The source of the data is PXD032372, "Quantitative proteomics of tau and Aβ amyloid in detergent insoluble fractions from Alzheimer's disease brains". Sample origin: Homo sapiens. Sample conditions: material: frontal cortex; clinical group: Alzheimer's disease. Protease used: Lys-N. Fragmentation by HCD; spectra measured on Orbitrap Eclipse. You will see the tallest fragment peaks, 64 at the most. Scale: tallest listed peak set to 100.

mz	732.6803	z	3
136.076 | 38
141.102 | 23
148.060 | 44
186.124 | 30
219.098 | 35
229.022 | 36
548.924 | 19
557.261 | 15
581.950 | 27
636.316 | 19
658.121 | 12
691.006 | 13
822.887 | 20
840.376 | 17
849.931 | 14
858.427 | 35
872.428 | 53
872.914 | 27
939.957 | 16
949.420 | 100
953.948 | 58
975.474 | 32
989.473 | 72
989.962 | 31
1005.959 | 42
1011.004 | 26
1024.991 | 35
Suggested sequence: (cam)-KIGGSERC(cam)PRC(cam)SQAVYAAE
P(correct): 35%
Alternative assignments: K(cam)IGGSERC(cam)PRC(cam)SQAVYAAE, 5%
Observed mass: 2195.019 Da
Labelled peaks, taking the likeliest candidate: 148.060 = y1, 219.098 = y2, 949.420 = y17++, 1005.959 = y18++, 186.124 = b1, 822.887 = b14++, 872.428 = b15++, 953.948 = b16++, 989.473 = b17++, 1024.991 = b18++, 141.102 = b2-H2O++, 136.076 = Imm-Y